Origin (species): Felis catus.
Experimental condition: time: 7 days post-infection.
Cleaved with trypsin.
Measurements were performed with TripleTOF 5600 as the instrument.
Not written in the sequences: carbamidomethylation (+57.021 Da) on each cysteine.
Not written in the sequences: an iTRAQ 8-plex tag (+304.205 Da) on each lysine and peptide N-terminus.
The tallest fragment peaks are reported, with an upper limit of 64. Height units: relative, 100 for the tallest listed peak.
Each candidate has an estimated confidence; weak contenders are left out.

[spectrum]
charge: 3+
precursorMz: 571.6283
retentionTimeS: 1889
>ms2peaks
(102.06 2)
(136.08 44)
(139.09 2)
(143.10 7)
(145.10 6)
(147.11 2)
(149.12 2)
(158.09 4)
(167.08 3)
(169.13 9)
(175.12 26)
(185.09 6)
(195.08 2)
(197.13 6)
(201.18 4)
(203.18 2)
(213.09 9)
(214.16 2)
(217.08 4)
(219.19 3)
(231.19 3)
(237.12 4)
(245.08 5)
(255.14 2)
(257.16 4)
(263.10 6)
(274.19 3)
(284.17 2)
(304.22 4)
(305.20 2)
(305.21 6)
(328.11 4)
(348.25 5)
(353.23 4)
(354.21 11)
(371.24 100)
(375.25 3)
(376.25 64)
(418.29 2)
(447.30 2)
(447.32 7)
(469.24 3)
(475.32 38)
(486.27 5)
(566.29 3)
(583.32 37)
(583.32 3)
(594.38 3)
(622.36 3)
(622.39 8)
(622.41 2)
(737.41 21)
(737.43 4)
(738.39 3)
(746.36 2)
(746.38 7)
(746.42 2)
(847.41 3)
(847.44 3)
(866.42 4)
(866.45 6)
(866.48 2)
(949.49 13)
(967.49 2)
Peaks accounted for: y3 at 371.24; b1 at 376.25; Imm-Y at 136.08; b2 at 475.32; y5 at 583.32; y1 at 175.12; b4 at 737.41; b6-H2O at 949.49; y3-NH3 at 354.21; internal PD at 213.09; internal PV-CO at 169.13; b3 at 622.39; a2 at 447.32; y6 at 746.38; b5 at 866.45; internal PD-CO at 185.09; internal FD at 263.10; whole tag at 305.21; internal PV at 197.13; y4 at 486.27; a1 at 348.25; internal DE at 245.08; y3-H2O at 353.23; y1-NH3 at 158.09; y2-NH3 at 257.16; y7 at 847.44; y4-NH3 at 469.24; a3 at 594.38; y5-NH3 at 566.29; y2 at 274.19; Imm-E at 102.06; b6 at 967.49
Suggested sequence: AVFDETYPDPVR, 0.99
Modifications: only the fixed ones | Elemental formula: C71[13C]7H117N18[15N]O24 | Calculated monoisotopic mass: 1711.8724 Da | Precursor error: -5.4 ppm | Bond coverage: 11 of 11 | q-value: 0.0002 | Protein match: Alanine--tRNA ligase (AARS1, A0ABI7WAV0) | Position in protein: 693-704 | Neutral mass: 1711.863 Da